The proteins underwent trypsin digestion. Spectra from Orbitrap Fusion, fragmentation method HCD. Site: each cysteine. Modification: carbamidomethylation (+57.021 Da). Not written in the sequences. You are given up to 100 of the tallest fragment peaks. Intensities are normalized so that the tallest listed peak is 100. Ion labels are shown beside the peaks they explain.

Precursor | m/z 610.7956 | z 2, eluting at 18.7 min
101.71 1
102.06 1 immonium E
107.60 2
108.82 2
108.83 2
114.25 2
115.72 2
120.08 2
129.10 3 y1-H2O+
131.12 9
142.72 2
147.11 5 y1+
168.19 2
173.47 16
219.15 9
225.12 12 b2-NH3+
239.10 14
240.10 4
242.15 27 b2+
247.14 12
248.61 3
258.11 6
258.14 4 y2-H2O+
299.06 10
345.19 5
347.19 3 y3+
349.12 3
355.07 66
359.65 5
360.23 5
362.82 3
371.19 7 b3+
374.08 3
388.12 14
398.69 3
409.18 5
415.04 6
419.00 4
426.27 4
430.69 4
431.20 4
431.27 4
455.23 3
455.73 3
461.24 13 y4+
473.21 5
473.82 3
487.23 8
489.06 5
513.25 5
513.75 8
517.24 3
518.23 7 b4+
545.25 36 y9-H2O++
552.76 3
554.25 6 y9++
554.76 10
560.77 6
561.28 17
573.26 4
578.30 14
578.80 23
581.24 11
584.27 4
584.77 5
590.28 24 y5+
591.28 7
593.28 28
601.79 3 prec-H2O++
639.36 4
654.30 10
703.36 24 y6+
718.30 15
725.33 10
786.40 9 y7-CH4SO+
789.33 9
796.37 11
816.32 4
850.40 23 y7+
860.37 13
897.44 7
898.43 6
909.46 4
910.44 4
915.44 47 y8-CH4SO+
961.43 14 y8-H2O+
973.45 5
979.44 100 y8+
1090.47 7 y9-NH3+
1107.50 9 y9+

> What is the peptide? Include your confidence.
IQEM(ox)IENAEK - 99%